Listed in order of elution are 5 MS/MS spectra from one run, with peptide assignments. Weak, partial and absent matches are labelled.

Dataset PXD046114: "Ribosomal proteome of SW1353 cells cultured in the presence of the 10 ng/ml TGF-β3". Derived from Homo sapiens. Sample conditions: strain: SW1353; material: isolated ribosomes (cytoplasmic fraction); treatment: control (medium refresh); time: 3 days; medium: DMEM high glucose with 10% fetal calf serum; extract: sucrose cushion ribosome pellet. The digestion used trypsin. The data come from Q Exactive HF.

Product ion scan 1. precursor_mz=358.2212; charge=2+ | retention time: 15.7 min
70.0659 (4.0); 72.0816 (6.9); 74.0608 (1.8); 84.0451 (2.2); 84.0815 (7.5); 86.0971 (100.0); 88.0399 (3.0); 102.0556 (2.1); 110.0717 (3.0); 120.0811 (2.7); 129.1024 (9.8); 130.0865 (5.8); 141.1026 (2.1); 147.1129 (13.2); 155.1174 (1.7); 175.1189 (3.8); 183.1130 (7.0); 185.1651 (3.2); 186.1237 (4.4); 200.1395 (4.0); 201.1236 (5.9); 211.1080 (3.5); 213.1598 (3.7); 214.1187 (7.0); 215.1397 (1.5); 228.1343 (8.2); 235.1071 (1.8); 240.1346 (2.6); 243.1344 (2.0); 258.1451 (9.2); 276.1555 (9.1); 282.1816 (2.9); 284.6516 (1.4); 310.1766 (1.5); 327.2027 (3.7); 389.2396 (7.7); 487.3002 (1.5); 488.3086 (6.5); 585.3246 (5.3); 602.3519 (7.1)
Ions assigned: {"72.0816": "immonium V", "84.0451": "immonium E-H2O", "84.0815": "immonium K-NH3", "86.0971": "immonium L/I", "102.0556": "immonium E", "129.1024": "y1-H2O", "130.0865": "y1-NH3", "147.1129": "y1", "185.1651": "a2", "213.1598": "b2", "215.1397": "internal LE-CO", "228.1343": "internal IGG", "243.1344": "internal LE", "258.1451": "y2-H2O", "276.1555": "y2", "327.2027": "b4", "389.2396": "y3"}
Hits:
1. VIGGLEK, 55%

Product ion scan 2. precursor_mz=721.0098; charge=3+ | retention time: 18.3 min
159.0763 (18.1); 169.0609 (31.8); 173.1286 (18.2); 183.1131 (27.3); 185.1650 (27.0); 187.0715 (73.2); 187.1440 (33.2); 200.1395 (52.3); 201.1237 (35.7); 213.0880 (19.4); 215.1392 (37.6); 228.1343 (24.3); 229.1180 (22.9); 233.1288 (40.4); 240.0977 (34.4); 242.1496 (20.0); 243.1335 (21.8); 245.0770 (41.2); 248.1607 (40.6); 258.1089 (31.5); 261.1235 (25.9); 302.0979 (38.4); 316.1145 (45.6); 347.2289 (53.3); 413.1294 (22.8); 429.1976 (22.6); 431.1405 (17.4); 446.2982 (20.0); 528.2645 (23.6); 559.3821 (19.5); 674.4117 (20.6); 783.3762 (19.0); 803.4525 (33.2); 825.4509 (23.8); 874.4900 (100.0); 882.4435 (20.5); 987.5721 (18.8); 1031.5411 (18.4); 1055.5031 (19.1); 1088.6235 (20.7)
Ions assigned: {"159.0763": "a2", "169.0609": "b2-H2O", "173.1286": "internal VT-CO", "183.1131": "internal VT-H2O", "187.0715": "b2", "201.1237": "internal VT", "215.1392": "y4-NH3²⁺", "229.1180": "internal DL", "240.0977": "internal EQ-H2O", "245.0770": "internal ED", "248.1607": "y2", "258.1089": "internal EQ", "302.0979": "internal GED", "316.1145": "b3", "347.2289": "y3", "413.1294": "b4-H2O", "429.1976": "internal IAED", "431.1405": "b4", "446.2982": "y4", "559.3821": "y5", "674.4117": "y6", "803.4525": "y7", "874.4900": "y8", "987.5721": "y9", "1088.6235": "y10"}
Hits:
1. [Acetyl]-SGEDEQQEQTIAEDLVVTK, 99%
Mods: acetylation on the N-terminus | Intensity explained: 68% | Residues whose order the peaks leave open: S1-G2, E5-Q9, T18-K19

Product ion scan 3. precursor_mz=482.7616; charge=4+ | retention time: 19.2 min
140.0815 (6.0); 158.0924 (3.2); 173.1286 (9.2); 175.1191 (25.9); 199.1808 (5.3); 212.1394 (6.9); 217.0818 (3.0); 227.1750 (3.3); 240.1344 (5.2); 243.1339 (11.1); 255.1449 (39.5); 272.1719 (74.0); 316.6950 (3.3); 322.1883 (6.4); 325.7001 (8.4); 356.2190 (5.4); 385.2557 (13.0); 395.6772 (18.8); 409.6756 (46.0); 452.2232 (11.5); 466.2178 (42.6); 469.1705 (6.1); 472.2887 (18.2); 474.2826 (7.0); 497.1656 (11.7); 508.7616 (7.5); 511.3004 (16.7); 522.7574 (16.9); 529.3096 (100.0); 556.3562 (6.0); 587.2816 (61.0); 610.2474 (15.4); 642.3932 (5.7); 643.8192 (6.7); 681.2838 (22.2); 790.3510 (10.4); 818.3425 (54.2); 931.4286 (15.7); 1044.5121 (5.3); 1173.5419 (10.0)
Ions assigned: {"158.0924": "y1-NH3", "175.1191": "y1", "199.1808": "internal II-CO", "217.0818": "a2", "227.1750": "internal II", "243.1339": "internal IE", "255.1449": "y2-NH3", "272.1719": "y2", "322.1883": "internal HIA", "356.2190": "internal IIE", "385.2557": "y3", "409.6756": "b7²⁺", "466.2178": "b8²⁺", "469.1705": "a4", "472.2887": "y4", "497.1656": "b4", "511.3004": "y5-H2O", "522.7574": "b9²⁺", "529.3096": "y5", "587.2816": "b10²⁺", "610.2474": "b5", "642.3932": "y6", "643.8192": "b11²⁺", "681.2838": "b6", "790.3510": "a7", "818.3425": "b7", "931.4286": "b8", "1044.5121": "b9"}
Hits:
1. DEDHIAHIIELLGSIPR, 99%
Mods: none | Intensity explained: 87% | Residues whose order the peaks leave open: D1-H4

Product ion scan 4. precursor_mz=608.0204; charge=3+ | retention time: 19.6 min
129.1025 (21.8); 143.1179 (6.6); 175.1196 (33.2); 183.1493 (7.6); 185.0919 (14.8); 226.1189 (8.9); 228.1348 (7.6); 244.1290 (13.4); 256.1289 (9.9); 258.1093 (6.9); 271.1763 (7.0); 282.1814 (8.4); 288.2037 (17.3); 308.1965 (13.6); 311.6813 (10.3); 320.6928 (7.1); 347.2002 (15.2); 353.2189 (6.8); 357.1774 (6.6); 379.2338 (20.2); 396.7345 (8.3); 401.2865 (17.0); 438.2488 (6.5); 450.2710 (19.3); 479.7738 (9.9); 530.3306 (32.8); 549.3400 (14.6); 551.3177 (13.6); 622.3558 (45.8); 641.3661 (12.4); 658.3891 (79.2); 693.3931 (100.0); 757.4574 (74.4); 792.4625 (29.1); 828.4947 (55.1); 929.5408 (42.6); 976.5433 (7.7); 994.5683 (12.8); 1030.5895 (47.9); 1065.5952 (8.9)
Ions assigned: {"175.1196": "y1", "226.1189": "b2-H2O", "228.1348": "internal VQ", "244.1290": "b2", "258.1093": "internal QE", "271.1763": "y2-NH3", "282.1814": "internal PLA", "288.2037": "y2", "308.1965": "internal PPL", "311.6813": "b6²⁺", "320.6928": "y5-H2O²⁺", "347.2002": "b7²⁺", "353.2189": "internal PLAA", "357.1774": "internal VQE", "379.2338": "y6²⁺", "396.7345": "b8²⁺", "401.2865": "y3", "438.2488": "b9-H2O²⁺", "450.2710": "internal PPLAA", "530.3306": "y4", "549.3400": "internal PPLAAV", "551.3177": "b5", "622.3558": "b6", "641.3661": "y5-NH3", "658.3891": "y5", "693.3931": "b7", "757.4574": "y6", "792.4625": "b8", "828.4947": "y7", "929.5408": "y8", "976.5433": "b10-H2O", "1030.5895": "y9", "1065.5952": "b11"}
Hits:
1. KDPPLAAVTTAVQELLR, 99%
Mods: none | Intensity explained: 91% | Residues whose order the peaks leave open: K1-D2, P3-L5

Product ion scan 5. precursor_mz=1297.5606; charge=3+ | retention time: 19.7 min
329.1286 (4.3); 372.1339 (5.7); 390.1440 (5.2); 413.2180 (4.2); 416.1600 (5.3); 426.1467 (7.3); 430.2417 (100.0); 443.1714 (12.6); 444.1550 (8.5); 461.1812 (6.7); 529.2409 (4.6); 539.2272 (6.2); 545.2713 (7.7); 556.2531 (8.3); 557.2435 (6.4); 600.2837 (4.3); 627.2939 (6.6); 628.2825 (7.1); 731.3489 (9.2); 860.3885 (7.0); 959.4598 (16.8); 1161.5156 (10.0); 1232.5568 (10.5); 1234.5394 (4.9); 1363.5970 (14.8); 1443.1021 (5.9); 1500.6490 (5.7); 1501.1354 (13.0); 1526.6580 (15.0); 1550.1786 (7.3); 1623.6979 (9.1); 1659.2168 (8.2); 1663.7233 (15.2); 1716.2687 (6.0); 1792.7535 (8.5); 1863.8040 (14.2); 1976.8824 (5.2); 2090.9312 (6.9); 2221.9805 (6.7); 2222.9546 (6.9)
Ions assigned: {"372.1339": "b4-H2O", "390.1440": "b4", "413.2180": "y4-NH3", "430.2417": "y4", "443.1714": "b5-H2O", "444.1550": "b5-NH3", "461.1812": "b5", "529.2409": "y9-NH3²⁺", "545.2713": "y5", "556.2531": "b6-H2O", "557.2435": "b6-NH3", "627.2939": "b7-H2O", "628.2825": "b7-NH3", "731.3489": "y6", "860.3885": "y7", "959.4598": "y8", "1161.5156": "y10", "1232.5568": "y11", "1363.5970": "y12", "1443.1021": "y25²⁺", "1526.6580": "y13", "1550.1786": "y27²⁺", "1623.6979": "y28²⁺", "1659.2168": "y29²⁺", "1663.7233": "y14", "1792.7535": "y15", "1863.8040": "y16", "1976.8824": "y17", "2090.9312": "y18", "2221.9805": "y19"}
Hits:
1. SMNGALAFVDTSDC[Carbamidomethyl]TVMNIAEHYMASDVEWDPTGR, 99%
Mods: carbamidomethylation on C14 | Intensity explained: 85% | Residues whose order the peaks leave open: S1-G4, V9-D10, T11-V16, S26-D27, P32-R35